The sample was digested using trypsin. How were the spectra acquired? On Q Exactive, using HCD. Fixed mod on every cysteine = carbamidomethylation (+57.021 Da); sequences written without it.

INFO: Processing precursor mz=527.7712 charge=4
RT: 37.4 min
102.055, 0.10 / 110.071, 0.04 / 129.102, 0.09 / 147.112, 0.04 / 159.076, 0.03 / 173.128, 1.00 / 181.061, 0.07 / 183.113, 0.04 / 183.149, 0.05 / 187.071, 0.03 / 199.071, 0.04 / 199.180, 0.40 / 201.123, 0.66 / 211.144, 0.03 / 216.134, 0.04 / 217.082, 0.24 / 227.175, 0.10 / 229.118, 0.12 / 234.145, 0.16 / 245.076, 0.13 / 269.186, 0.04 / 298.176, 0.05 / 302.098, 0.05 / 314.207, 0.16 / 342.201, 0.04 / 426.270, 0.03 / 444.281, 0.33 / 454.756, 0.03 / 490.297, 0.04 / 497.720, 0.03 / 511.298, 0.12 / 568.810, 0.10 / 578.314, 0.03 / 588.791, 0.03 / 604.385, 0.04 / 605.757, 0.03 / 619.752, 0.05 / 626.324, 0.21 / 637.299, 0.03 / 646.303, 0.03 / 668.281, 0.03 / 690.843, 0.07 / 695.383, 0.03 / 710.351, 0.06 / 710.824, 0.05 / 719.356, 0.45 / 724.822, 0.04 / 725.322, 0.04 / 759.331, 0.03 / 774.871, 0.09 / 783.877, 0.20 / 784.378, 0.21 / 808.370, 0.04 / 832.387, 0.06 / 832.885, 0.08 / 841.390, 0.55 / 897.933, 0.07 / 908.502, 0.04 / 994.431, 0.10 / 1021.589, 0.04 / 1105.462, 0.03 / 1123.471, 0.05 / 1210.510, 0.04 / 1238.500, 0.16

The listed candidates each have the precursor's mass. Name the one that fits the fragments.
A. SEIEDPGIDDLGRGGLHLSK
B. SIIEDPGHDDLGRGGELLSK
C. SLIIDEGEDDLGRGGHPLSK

Answer: C (SLIIDEGEDDLGRGGHPLSK).

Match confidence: 0.99
Labelled peaks:
102.055 immonium E
110.071 immonium H
129.102 y1-H2O
147.112 y1
159.076 EG-CO internal
173.128 a2
183.113 b2-H2O
183.149 PL-CO internal
187.071 EG internal
199.180 LI-CO internal
201.123 b2
211.144 PL internal
216.134 y2-H2O
217.082 DE-CO internal
227.175 LI internal
229.118 ID internal
234.145 y2
245.076 DE internal
298.176 PLS internal
302.098 DEG internal
314.207 b3
342.201 IID internal
426.270 y4-H2O
444.281 y4
454.756 y9++
511.298 y10++
568.810 y11++
626.324 y12++
690.843 y13++
695.383 y7
710.351 y14-H2O++
719.356 y14++
774.871 y15-H2O++
783.877 y15++
784.378 y15++ 13C
832.387 y16-H2O++
832.885 y16-H2O++ 13C
841.390 y16++
897.933 y17++
908.502 y9
1021.589 y10